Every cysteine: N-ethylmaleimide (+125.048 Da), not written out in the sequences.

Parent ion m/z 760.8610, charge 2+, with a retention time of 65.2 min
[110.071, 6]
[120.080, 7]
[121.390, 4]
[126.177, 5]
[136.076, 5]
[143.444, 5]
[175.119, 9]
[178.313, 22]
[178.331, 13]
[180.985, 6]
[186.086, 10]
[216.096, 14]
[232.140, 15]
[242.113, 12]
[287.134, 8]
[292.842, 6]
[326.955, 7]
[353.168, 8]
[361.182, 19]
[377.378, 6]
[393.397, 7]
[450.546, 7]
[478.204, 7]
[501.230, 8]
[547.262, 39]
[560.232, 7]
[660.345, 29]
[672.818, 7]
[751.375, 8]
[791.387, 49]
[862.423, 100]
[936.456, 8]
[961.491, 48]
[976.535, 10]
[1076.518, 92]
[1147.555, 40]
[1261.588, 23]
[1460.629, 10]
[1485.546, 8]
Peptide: ASTNADVAMLWEGR
Confidence in the match: confident, 99%
Other contenders: none in contention
PTMs: none
Molecular formula: C64H101N19O22S
Error: -1.0 ppm
Bond coverage: 11 of 13
Fragment ions:
ion	m/z
y1	175.119
int. NA	186.086
int. TN	216.096
y2	232.140
b3-H2O	242.113
int. TNA	287.134
y3	361.182
y4	547.262
b6	560.232
y5	660.345
y12-H2O^2+	672.818
y6	791.387
y7	862.423
y8	961.491
y9	1076.518
y10	1147.555
y11	1261.588

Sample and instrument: The study's record names Yarrowia lipolytica and Rhodotorula toruloides. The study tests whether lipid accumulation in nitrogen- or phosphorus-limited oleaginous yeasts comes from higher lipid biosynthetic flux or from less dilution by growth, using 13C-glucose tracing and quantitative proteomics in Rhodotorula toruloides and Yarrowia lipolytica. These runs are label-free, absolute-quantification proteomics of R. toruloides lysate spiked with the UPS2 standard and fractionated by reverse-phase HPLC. Conditions of this sample: strain: IFO0880; material: cells; method: label-free data-dependent acquisition, Orbitrap Fusion Lumos. Enzymatic digestion was performed using trypsin. Fragmentation technique: HCD.